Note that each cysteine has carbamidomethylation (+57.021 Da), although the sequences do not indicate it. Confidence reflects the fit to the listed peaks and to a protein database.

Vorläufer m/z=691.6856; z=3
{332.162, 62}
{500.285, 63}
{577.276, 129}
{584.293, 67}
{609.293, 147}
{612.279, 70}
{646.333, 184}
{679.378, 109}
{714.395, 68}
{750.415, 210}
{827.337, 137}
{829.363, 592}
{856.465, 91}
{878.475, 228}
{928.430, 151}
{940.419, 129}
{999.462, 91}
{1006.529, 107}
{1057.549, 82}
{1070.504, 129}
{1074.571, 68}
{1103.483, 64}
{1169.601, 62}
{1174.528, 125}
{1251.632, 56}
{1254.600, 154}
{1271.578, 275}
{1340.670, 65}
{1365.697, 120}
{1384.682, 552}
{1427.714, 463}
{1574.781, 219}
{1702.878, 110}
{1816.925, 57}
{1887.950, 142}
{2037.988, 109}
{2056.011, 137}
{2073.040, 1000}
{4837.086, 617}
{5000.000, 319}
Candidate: GQANKFPLFAAVHDICER
Confidence in the match: firm
Other contenders: nothing close
Elemental formula: C92H141N27O26S
Explained intensity: 49%
Bonds covered: 11 of 17
Measured neutral mass: 2072.035 Da
Order not shown by the fragments: G1-Q2, P7-L8, H13-D14, I15-R18
Identified fragments:
500.285 internal-PLFAA
577.276 y4
609.293 y10++
646.333 b6
829.363 y6
856.465 b8
928.430 y7
999.462 y8
1057.549 b10-NH3
1070.504 y9
1074.571 b10
1427.714 y12
1574.781 y13
1702.878 y14
1816.925 y15
1887.950 y16
2073.040 prec

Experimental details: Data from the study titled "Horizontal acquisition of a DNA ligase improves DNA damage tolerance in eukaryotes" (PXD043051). Source organism: Adineta vaga. Experimental condition: material: whole animal soluble protein extract. Digested with trypsin. The instrument used was timsTOF Pro.